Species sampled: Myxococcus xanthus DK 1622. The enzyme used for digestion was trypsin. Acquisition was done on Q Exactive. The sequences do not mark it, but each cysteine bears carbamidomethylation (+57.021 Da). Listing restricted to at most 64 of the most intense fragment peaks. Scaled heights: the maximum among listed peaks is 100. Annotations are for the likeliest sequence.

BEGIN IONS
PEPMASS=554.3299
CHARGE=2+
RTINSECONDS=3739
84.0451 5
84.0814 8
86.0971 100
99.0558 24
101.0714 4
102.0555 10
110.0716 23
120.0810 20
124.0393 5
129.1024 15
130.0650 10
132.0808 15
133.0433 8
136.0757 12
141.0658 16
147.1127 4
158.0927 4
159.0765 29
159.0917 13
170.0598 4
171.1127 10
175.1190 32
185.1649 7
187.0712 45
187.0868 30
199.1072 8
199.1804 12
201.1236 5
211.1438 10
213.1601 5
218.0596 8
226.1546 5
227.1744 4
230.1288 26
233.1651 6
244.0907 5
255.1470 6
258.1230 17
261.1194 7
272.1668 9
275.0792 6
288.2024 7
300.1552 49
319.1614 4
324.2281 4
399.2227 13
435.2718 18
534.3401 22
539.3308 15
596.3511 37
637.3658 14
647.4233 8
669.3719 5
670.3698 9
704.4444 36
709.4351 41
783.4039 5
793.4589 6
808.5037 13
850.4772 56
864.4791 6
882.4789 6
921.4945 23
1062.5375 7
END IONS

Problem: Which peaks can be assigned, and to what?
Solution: 86.0971 -> immonium L/I; 300.1552 -> b3+; 187.0712 -> b2+; 709.4351 -> y7+; 596.3511 -> y6+; 175.1190 -> y1+; 159.0765 -> a2+; 539.3308 -> y5+; 808.5037 -> y8+; 399.2227 -> b4+; 255.1470 -> y2-NH3+; 158.0927 -> y1-NH3+

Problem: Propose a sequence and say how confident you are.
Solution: {"DALVIGPGIPR": 0.99}
Apparently also in the isolation window: GEGCGLVFLR, charge 2, m/z 554.28; its peaks: 244.0907 -> b3+; 288.2024 -> y2+; 435.2718 -> y3+; 534.3401 -> y4+; 647.4233 -> y5+; 704.4444 -> y6+; 864.4791 -> y7+; 921.4945 -> y8+